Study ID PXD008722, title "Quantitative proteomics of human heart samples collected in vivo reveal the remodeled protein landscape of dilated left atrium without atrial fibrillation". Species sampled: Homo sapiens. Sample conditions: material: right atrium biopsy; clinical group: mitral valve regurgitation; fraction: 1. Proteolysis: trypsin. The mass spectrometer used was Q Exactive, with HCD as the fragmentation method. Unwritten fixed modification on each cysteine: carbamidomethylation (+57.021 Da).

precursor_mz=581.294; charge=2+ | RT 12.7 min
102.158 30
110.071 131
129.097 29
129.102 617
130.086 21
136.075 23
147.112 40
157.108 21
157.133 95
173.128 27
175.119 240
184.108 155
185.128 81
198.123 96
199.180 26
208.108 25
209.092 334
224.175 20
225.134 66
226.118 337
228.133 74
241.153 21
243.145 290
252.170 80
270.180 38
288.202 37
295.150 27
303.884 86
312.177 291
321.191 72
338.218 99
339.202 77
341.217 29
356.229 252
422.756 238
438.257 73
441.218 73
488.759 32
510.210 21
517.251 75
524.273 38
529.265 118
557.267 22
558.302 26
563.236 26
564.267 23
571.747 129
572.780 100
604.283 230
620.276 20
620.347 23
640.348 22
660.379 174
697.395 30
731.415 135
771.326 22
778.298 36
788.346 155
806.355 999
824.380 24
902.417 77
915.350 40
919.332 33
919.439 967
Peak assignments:
y1	175.119
y2	312.177
y3	441.218
y4	604.283
y5	806.355
y6	919.439
y7++	524.273
b2	243.145
b3	356.229
b4	558.302
y1-H2O	157.108
y2-NH3	295.150
y5-H2O	788.346
y6-NH3	902.417
b2-H2O	225.134
b2-NH3	226.118
b3-H2O	338.218
b3-NH3	339.202
parent-NH3++	572.780
Imm-H	110.071
Imm-Y	136.075
Leading candidate: NKIW[+15.9949]YEHR
How sure: 90%
Chemical formula: C53H76N16O14
Share of listed intensity explained: 57%
Protein match: Isocitrate dehydrogenase [NADP], mitochondrial (IDH2, P48735)
Organism: Homo sapiens